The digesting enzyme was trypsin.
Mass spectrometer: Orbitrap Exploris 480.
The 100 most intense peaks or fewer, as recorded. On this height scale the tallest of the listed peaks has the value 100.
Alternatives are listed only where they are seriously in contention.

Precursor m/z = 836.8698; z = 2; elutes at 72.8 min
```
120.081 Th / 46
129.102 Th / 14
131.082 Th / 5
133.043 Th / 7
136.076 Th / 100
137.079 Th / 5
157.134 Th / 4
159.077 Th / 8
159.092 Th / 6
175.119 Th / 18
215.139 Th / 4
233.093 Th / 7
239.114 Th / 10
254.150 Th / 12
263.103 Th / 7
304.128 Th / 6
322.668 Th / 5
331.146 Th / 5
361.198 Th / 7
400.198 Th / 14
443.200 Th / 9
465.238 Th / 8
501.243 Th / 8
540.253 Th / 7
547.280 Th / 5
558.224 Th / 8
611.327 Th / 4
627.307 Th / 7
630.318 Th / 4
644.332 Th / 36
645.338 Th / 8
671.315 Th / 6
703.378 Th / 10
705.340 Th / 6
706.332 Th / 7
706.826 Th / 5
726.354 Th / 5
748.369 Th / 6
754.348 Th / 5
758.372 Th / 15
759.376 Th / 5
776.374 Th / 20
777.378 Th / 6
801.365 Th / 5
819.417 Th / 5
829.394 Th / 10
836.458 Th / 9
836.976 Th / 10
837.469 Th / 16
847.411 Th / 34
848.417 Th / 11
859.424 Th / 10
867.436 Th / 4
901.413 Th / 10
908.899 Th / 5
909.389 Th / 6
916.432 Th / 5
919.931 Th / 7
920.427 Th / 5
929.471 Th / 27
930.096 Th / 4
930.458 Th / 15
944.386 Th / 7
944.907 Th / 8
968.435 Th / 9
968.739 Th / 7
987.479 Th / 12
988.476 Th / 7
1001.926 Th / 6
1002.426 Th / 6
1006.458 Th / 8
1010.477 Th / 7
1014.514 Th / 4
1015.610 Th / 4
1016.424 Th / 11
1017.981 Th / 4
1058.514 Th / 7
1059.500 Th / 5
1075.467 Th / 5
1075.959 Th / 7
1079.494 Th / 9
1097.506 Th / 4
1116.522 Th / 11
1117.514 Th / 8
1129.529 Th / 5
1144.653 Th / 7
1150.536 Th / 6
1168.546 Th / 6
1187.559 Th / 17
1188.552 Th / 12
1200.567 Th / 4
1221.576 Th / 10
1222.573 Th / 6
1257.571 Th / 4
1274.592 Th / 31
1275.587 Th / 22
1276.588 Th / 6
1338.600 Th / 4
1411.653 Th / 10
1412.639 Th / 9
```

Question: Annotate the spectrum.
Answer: 175.119 -> y1 +R | 361.198 -> y2 +W | 547.280 -> y3 +W | 644.332 -> y4 +P | 758.372 -> y5 +N | 859.424 -> y6 +T | 987.479 -> y7 +Q | 1116.522 -> y8 +E | 1187.559 -> y9 +A | 1274.592 -> y10 +S | 1411.653 -> y11 +H | 706.332 -> y11++ | 627.307 -> y4-NH3 | 1257.571 -> y10-NH3 | 133.043 -> a1 | 159.092 -> imm W | 645.338 -> y4 iso1 | 759.376 -> y5 iso1 | 988.476 -> y7 iso1 | 1275.587 -> y10 iso1 | 1276.588 -> y10 iso2

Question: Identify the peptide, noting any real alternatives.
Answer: C[Carbamidomethyl]THSAEQTNPWWR
Probability: 99%